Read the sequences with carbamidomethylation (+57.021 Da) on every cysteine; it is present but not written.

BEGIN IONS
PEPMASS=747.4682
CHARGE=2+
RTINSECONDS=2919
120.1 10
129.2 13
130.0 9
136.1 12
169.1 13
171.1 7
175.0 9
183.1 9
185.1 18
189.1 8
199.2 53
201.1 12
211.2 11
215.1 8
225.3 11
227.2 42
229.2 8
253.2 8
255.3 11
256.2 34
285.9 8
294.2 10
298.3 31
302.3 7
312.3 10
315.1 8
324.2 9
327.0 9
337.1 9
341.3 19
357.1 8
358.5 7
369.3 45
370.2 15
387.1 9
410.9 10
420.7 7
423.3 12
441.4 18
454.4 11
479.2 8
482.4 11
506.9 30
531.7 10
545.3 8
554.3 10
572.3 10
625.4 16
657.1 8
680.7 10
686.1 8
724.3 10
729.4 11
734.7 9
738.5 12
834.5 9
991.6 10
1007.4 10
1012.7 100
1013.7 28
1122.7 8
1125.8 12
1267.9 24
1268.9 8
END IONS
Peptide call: ILAALPTIELALQK
Conf.: 90%
Modified residues: none | Elemental formula: C70H124N16O19 | Theoretical neutral mass: 1492.9229 Da | Precursor mass error: -0.7 ppm | Matched intensity: 52% | Protein match: Phosphoglycerate kinase (pgk, P57525) | Location: 37-50
Peak identities: y1-H2O+ = 129.2; a2+ = 199.2; b2+ = 227.2; b3+ = 298.3; a4+ = 341.3; b4+ = 369.3; b4+ 13C = 370.2; y4-H2O+ = 441.4; a5+ = 454.4; b5+ = 482.4; y9++ = 506.9; y5-H2O+ or y10-H2O++ = 554.3; y5+ = 572.3; prec-H2O++ = 738.5; y9+ = 1012.7; y9+ 13C = 1013.7; y10+ = 1125.8; y12+ = 1267.9; y12+ 13C = 1268.9

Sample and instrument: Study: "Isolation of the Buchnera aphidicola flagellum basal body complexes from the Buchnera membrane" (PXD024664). Sample origin: Buchnera aphidicola str. APS (Acyrthosiphon pisum). Proteolysis: trypsin. Acquisition instrument: Orbitrap Fusion. Fragments were measured at unit resolution, so match them within 0.5 m/z.